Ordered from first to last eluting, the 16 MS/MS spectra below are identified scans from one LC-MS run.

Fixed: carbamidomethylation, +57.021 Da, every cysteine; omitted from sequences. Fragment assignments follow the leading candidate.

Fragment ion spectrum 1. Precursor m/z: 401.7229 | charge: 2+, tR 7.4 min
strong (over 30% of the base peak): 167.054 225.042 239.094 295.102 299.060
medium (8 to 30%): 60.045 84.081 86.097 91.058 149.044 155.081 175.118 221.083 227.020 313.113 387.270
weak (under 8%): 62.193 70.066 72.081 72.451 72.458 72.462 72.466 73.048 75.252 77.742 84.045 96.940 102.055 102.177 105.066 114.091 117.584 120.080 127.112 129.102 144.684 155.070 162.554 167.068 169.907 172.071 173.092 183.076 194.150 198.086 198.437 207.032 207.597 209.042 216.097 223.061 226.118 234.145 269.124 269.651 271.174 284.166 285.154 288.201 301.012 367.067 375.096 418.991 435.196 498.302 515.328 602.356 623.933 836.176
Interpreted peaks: 175.12 is y1+; 288.20 is y2+; 387.27 is y3+; 515.33 is y4+; 602.36 is y5+; 271.17 is y2-NH3+; 498.30 is y4-NH3+; 183.08 is b2-H2O+; 102.06 is a1+; 173.09 is a2+; 60.05 is immonium S; 72.08 is immonium V; 84.05 is immonium E-H2O; 86.10 is immonium L/I
Putative peptide: EASQVIR
Confidence: 0.90
Other possibilities: none found
Share of listed intensity explained: 15% | Bond coverage: 5 of 6 | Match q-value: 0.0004 | Residues the ladder does not order: E1-A2

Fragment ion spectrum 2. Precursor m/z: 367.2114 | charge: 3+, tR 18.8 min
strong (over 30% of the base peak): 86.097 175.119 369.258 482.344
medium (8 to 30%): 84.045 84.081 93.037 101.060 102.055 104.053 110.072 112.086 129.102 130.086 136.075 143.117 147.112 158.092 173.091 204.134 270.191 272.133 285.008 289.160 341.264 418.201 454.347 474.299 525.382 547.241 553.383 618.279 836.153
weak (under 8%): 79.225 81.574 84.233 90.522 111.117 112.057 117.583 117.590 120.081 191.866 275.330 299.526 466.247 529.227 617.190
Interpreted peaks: 175.12 is y1+; 289.16 is y2+; 418.20 is y3+; 547.24 is y4+; 618.28 is y5+; 270.19 is b2+; 369.26 is b3+; 482.34 is b4+; 553.38 is b5+; 158.09 is y1-NH3+; 272.13 is y2-NH3+; 529.23 is y4-H2O+; 341.26 is a3+; 454.35 is a4+; 525.38 is a5+; 84.05 is immonium E-H2O; 86.10 is immonium L/I; 102.06 is immonium E; 112.09 is immonium R-NH3
Putative peptide: RLVLAEENR
Confidence: 0.99
Other possibilities: none found
Share of listed intensity explained: 59% | Bond coverage: 7 of 8 | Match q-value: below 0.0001 | Residues the ladder does not order: R1-L2

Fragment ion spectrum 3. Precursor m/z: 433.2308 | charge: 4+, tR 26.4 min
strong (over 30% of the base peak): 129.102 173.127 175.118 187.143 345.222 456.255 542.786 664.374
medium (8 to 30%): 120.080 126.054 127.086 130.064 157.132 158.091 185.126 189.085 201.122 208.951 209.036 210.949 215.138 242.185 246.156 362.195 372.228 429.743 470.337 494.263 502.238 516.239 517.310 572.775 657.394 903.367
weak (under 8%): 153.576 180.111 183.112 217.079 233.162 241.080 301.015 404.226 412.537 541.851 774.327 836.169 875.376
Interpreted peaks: 175.12 is y1+; 246.16 is y2+; 345.22 is y3+; 242.19 is b2+; 572.78 is b9++; 158.09 is y1-NH3+; 456.26 is y4-NH3+; 516.24 is int. ETER
Putative peptide: LKEETEREELQVAR
Confidence: 0.90
Other possibilities: none found
Share of listed intensity explained: 23% | Bond coverage: 5 of 13 | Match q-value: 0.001 | Residues the ladder does not order: L1-K2, E3-E9, L10-Q11

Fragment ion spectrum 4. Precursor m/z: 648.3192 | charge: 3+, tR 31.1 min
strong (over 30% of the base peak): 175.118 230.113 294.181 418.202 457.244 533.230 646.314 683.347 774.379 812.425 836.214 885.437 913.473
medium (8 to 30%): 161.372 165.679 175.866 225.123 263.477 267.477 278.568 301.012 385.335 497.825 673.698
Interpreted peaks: 175.12 is y1+; 418.20 is y3+; 533.23 is y4+; 646.31 is y5+; 774.38 is y6+; 812.43 is b7+; 913.47 is b8+; 457.24 is b8++; 230.11 is a2+
Putative peptide: QERPSTLTQQQLDQDR
Confidence: 0.90
Other possibilities: none found
Share of listed intensity explained: 45% | Bond coverage: 7 of 15 | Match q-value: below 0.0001 | Residues the ladder does not order: Q1-L7, Q14-D15

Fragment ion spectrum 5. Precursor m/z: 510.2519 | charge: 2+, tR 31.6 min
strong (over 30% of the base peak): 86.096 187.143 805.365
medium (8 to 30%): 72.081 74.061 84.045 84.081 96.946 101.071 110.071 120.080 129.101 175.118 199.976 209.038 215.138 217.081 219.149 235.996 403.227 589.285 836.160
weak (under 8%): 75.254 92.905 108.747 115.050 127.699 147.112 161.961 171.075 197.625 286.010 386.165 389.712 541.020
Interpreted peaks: 175.12 is y1+; 403.23 is y3+; 589.29 is y5+; 805.37 is y7+; 215.14 is b2+; 74.06 is a1+; 187.14 is a2+; 217.08 is int. SE; 84.05 is immonium E-H2O; 86.10 is immonium L/I
Putative peptide: TLSEADLDR
Confidence: 0.99
Other possibilities: none found
Share of listed intensity explained: 58% | Bond coverage: 4 of 8 | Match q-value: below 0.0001 | Residues the ladder does not order: T1-L2, S3-E4, A5-D6, L7-D8

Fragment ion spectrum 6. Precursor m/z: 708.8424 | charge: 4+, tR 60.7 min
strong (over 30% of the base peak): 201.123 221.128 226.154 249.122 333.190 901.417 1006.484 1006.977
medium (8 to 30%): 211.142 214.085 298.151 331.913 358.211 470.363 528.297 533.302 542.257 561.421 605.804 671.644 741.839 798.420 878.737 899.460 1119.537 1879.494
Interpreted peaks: 333.19 is y2+; 533.30 is y4+; 798.42 is y6+; 899.46 is y7+; 741.84 is y13++; 901.42 is y16++; 1006.48 is y18++; 201.12 is b2+; 358.21 is int. PIF; 1006.98 is y18++ isotope
Putative peptide: TVTFM[Oxidation]PKPIFGDNGSGMHTHQSIWK
Confidence: 0.85
Other possibilities: other, 0.15
Share of listed intensity explained: 49% | Bond coverage: 8 of 24 | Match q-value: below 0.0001 | Residues the ladder does not order: T1-V2, T3-K7, P8-I9, F10-D12, N13-H18, H20-Q21, S22-I23, W24-K25

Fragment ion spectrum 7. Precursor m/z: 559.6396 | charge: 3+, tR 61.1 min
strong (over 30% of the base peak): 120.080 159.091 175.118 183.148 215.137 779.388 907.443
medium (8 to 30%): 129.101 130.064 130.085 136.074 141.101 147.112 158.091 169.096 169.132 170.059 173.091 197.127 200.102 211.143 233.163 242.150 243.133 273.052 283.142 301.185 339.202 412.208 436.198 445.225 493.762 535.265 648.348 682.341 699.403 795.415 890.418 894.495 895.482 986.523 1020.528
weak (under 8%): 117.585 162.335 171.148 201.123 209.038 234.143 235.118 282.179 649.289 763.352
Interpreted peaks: 175.12 is y1+; 682.34 is y6+; 795.42 is y7+; 894.50 is y8+; 243.13 is b2+; 158.09 is y1-NH3+; 215.14 is a2+
Putative peptide: LEELAQVVLHQANGR
Confidence: 0.90
Other possibilities: none found
Share of listed intensity explained: 15% | Bond coverage: 5 of 14 | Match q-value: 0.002 | Residues the ladder does not order: L1-E2, E3-V7, H10-G14

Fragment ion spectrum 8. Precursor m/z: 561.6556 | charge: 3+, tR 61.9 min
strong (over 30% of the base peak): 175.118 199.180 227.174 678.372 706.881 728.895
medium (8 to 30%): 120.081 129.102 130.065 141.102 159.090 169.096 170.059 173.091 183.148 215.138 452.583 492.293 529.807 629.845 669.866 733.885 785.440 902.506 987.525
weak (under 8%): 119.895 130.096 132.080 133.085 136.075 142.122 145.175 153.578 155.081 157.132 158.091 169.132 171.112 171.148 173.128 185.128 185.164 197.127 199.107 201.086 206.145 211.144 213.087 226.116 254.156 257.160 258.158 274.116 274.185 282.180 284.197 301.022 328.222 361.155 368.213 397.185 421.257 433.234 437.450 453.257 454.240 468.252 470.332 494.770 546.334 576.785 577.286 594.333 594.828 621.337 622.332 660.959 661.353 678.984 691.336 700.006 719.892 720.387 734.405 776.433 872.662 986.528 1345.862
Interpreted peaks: 175.12 is y1+; 274.19 is y2+; 421.26 is y3+; 492.29 is y4+; 621.34 is y5+; 734.41 is y6+; 902.51 is y8+; 529.81 is y9++; 594.33 is y10++; 629.85 is y11++; 678.37 is y12++; 452.58 is y12+++; 728.90 is y13++; 785.44 is y14++; 227.17 is b2+; 328.22 is b3+; 158.09 is y1-NH3+; 257.16 is y2-NH3+; 669.87 is y12-NH3++; 719.89 is y13-H2O++; 720.39 is y13-NH3++; 776.43 is y14-H2O++; 199.18 is a2+; 141.10 is int. PA-CO; 157.13 is int. AL-CO; 169.10 is int. PA; 171.11 is int. TP-CO; 173.09 is int. AE-CO; 185.13 is int. AL; 197.13 is int. IT-H2O; 199.11 is int. TP; 201.09 is int. AE; 215.14 is int. IT; 282.18 is int. PAL; 454.24 is int. PAER; 622.33 is int. PAERPA; 120.08 is immonium F
Putative peptide: IITPAERPALEAFVR
Confidence: 0.99
Other possibilities: none found
Share of listed intensity explained: 67% | Bond coverage: 13 of 14 | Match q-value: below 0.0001 | Residues the ladder does not order: P8-A9

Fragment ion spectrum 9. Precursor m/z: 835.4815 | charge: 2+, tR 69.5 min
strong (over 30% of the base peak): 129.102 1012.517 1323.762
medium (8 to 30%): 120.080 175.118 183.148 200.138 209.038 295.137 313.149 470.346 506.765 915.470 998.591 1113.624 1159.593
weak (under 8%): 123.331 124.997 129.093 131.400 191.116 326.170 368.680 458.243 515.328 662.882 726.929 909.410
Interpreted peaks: 175.12 is y1+; 515.33 is y5+; 998.59 is y9+; 1113.62 is y10+; 1323.76 is y12+; 191.12 is a2+; 326.17 is int. PLD; 120.08 is immonium F
Putative peptide: FAKPLDQELIVGLAR
Confidence: 0.90
Other possibilities: none found
Share of listed intensity explained: 28% | Bond coverage: 5 of 14 | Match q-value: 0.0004 | Residues the ladder does not order: F1-K3, P4-L5, Q7-I10, V11-A14

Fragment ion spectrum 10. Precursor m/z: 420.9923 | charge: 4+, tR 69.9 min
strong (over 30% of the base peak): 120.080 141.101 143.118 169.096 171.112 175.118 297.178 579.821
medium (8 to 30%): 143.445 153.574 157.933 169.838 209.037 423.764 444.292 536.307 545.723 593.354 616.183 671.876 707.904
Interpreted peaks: 175.12 is y1+; 593.35 is y4+; 297.18 is y4++; 536.31 is y8++; 579.82 is y9++; 671.88 is y11++; 171.11 is b2+; 143.12 is a2+; 141.10 is int. PA-CO; 169.10 is int. PA
Putative peptide: AVPAAISHLIDVYRR
Confidence: 0.90
Other possibilities: none found
Share of listed intensity explained: 64% | Bond coverage: 6 of 14 | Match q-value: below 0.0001 | Residues the ladder does not order: A1-V2, P3-A4, A5-I6, H8-D11, V12-R14

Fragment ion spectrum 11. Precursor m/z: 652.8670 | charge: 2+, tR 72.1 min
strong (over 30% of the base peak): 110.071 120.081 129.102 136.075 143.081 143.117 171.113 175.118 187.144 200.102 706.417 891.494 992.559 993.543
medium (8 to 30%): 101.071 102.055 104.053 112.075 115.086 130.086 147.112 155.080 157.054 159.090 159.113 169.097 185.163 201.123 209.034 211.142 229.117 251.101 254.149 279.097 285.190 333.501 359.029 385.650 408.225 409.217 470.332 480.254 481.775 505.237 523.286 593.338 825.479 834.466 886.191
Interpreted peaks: 175.12 is y1+; 409.22 is y3+; 480.25 is y4+; 593.34 is y5+; 706.42 is y6+; 891.49 is y8+; 143.08 is b2+; 200.10 is b3+; 825.48 is b9+; 115.09 is a2+; 101.07 is immonium Q; 120.08 is immonium F
Putative peptide: AAGLTGQLLAFSR
Confidence: 0.99
Other possibilities: none found
Share of listed intensity explained: 32% | Bond coverage: 8 of 12 | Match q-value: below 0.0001 | Residues the ladder does not order: L4-T5, G6-Q7, F11-S12

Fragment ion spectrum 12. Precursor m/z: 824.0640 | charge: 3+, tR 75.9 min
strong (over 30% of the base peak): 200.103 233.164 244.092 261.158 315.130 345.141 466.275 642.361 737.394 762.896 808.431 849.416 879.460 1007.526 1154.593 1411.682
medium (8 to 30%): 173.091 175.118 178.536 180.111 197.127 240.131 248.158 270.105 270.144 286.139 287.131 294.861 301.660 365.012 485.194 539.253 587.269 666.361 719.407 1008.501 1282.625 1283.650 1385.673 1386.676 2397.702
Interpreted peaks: 466.28 is y3+; 666.36 is y5+; 737.39 is y6+; 808.43 is y7+; 879.46 is y8+; 1007.53 is y9+; 1154.59 is y10+; 762.90 is y13++; 200.10 is b3+; 315.13 is b4+; 485.19 is b6-H2O+; 173.09 is int. TA; 244.09 is int. GAD; 286.14 is int. GDI; 345.14 is int. GADT
Putative peptide: AGADTSVTAGDIEQFQAAAAEYRK
Confidence: 0.90
Other possibilities: none found
Share of listed intensity explained: 47% | Bond coverage: 10 of 23 | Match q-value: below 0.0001 | Residues the ladder does not order: A1-A3, T5-D11, I12-Q14, A20-E21, Y22-K24

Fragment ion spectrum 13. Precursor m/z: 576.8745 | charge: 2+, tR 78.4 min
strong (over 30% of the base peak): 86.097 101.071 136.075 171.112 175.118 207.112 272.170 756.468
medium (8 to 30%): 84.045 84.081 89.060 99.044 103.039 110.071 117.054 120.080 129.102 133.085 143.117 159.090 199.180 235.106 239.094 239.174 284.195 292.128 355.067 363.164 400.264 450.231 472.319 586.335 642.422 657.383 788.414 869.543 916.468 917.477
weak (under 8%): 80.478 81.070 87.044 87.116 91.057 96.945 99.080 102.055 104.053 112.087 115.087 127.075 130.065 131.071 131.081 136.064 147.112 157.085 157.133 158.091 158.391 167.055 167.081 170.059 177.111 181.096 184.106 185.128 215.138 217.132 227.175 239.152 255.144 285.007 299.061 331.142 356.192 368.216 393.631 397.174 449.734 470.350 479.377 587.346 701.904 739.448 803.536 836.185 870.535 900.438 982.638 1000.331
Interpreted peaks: 175.12 is y1+; 472.32 is y4+; 642.42 is y6+; 756.47 is y7+; 869.54 is y8+; 982.64 is y9+; 171.11 is b2+; 284.20 is b3+; 158.09 is y1-NH3+; 739.45 is y7-NH3+; 143.12 is a2+; 356.19 is int. NGLA; 86.10 is immonium L/I; 112.09 is immonium R-NH3
Putative peptide: VALLNGLAIIR
Confidence: 0.99
Other possibilities: none found
Share of listed intensity explained: 26% | Bond coverage: 6 of 10 | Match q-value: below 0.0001 | Residues the ladder does not order: V1-A2, G6-L7, A8-I10

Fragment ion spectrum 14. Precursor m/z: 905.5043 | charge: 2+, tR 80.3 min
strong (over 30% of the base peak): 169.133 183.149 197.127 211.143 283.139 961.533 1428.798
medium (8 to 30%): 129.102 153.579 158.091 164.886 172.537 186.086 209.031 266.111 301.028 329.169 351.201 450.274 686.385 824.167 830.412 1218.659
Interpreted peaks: 961.53 is y8+; 1218.66 is y11+; 1428.80 is y13+; 186.09 is b2+; 283.14 is b3+; 129.10 is y1-H2O+; 266.11 is b3-NH3+; 158.09 is a2+; 169.13 is int. PV-CO; 183.15 is int. PI-CO; 197.13 is int. PV; 211.14 is int. PI; 686.39 is int. PIYQAL
Putative peptide: NAPVPIGTVPIYQALEK
Confidence: 0.90
Other possibilities: none found
Share of listed intensity explained: 79% | Bond coverage: 5 of 16 | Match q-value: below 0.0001 | Residues the ladder does not order: N1-A2, P5-I6, G7-V9, P10-K17

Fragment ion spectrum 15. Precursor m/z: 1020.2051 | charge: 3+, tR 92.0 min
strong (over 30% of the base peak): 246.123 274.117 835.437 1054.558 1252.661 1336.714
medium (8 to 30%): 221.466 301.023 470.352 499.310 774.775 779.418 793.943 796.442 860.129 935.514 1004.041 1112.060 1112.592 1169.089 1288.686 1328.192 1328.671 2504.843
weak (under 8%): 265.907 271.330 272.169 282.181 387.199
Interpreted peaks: 272.17 is y2+; 499.31 is y4+; 796.44 is y7+; 935.51 is y17++; 1004.04 is y18++; 1054.56 is y19++; 1112.06 is y20++; 1252.66 is y23++; 1336.71 is y25++; 274.12 is b2+; 387.20 is b3+; 779.42 is y7-NH3+; 1328.19 is y25-NH3++; 246.12 is a2+; 282.18 is int. LPA
Putative peptide: SWLPAPALDTHFVLNGETLTVPAEARPR
Confidence: 0.90
Other possibilities: none found
Share of listed intensity explained: 71% | Bond coverage: 10 of 27 | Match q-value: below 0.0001 | Residues the ladder does not order: S1-W2, P4-A5, P6-L8, F12-V21, P22-E24, A25-R26, P27-R28

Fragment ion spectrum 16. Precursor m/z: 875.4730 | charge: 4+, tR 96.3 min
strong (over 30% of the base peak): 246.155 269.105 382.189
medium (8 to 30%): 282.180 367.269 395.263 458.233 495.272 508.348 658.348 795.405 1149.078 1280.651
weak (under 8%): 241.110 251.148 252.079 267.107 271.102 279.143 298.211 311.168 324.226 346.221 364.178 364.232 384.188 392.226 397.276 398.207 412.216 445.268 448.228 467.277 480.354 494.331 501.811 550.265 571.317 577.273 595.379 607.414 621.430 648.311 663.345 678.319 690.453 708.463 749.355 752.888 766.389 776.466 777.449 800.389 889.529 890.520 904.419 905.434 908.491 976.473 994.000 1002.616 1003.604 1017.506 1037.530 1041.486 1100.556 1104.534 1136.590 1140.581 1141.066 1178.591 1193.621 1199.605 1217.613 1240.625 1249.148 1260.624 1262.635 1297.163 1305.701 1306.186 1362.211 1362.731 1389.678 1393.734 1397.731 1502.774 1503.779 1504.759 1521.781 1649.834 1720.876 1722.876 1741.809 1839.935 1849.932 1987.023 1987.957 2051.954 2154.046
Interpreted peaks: 246.16 is y2+; 458.23 is y4+; 571.32 is y5+; 658.35 is y6+; 795.41 is y7+; 398.21 is y7++; 908.49 is y8+; 1037.53 is y9+; 1136.59 is y10+; 1193.62 is y11+; 1280.65 is y12+; 1393.73 is y13+; 1521.78 is y14+; 1720.88 is y16+; 1849.93 is y17+; 994.00 is y18++; 1100.56 is y20++; 1149.08 is y21++; 766.39 is y21+++; 1199.61 is y22++; 1249.15 is y23++; 1362.21 is y25++; 1397.73 is y26++; 269.11 is b2+; 382.19 is b3+; 495.27 is b4+; 889.53 is b8+; 445.27 is b8++; 1002.62 is b9+; 501.81 is b9++; 1262.64 is y12-H2O+; 1503.78 is y14-H2O+; 1504.76 is y14-NH3+; 752.89 is y14-NH3++; 1240.63 is y23-NH3++; 1297.16 is y24-NH3++; 364.18 is b3-H2O+; 241.11 is a2+; 467.28 is a4+; 251.15 is int. HL; 267.11 is int. HE; 282.18 is int. PLA; 298.21 is int. LAL; 311.17 is int. PNV; 324.23 is int. LIP; 364.23 is int. HLI; 395.26 is int. IPLA; 397.28 is int. ALLV; 412.22 is int. VTPN; 448.23 is int. PNVH; 508.35 is int. PLALL; 577.27 is int. PNVHE; 607.41 is int. PLALLV; 648.31 is int. PNVHEA
Putative peptide: MHLIPLALLVTPNVHEAQQLSGVEIHSLPDAR
Confidence: 0.99
Other possibilities: none found
Share of listed intensity explained: 80% | Bond coverage: 25 of 31 | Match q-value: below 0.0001 | Residues the ladder does not order: M1-H2, P5-L6, N13-V14, A17-Q18, P29-D30, A31-R32

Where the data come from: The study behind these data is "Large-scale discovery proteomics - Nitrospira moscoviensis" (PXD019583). Sample from Nitrospira moscoviensis. Experimental condition: run type: fraction series; strain: M-1; genome: NZ_CP011801.1; material: cells; medium: NOB mineral salts medium with nitrite; setting: membrane bioreactor, steady state; extract: soluble protein fraction, high pH reversed-phase fractionated; fraction: high pH fraction 8. The proteins were cleaved with trypsin. The instrument was Q Exactive.